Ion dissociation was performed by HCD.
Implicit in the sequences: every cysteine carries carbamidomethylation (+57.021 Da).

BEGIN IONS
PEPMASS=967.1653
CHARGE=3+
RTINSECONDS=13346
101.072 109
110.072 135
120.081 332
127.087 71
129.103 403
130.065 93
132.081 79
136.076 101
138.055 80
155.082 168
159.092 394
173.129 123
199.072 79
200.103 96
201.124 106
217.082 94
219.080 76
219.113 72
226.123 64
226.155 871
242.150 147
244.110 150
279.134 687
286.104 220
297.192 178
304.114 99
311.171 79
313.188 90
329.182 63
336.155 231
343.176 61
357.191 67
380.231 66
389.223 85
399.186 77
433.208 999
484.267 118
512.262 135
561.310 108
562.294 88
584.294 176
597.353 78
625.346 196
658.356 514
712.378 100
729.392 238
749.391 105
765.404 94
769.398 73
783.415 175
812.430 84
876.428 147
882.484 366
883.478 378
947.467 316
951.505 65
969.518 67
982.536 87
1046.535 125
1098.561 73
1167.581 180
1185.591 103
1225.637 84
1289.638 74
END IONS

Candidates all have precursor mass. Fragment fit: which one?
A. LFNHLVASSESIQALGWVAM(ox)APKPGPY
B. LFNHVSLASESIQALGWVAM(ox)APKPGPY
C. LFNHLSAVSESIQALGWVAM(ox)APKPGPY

It is C, LFNHLSAVSESIQALGWVAM(ox)APKPGPY. In terms of matched b and y ions, the counts are 17 for A, 16 for B and 19 for C.

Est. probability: 99%
Annotated peaks:
mz,ion
101.07,imm(Q)
110.07,imm(H)
120.08,imm(F)
127.09,PG-CO internal
136.08,imm(Y)
155.08,PG internal
159.09,imm(W)
173.13,LS-CO internal
199.07,SE-H2O internal
200.10,QA internal
201.12,LS internal
217.08,SE internal
219.08,AM(ox) internal
226.16,PK internal
242.15,IQ internal
244.11,GW internal
279.13,y2
286.10,SES-H2O internal
297.19,APK internal
304.11,SES internal
311.17,SIQ-H2O internal
313.19,IQA internal
329.18,SIQ internal
336.16,y3
343.18,GWV internal
357.19,b3-H2O
380.23,PKPG internal
433.21,y4
484.27,a4
512.26,b4
561.31,y5
584.29,b11-H2O++
597.35,a5
625.35,b5
658.36,y6
712.38,b6
729.39,y7
749.39,b14++
765.40,b7-H2O
783.42,b7
812.43,y8-CH4SO
876.43,y8
882.48,b8
947.47,y9
951.51,b9-H2O
969.52,b9
982.54,y10-CH4SO
1046.54,y10
1098.56,b10
1167.58,b11-H2O
1185.59,b11
1225.64,b23-NH3++
1289.64,y12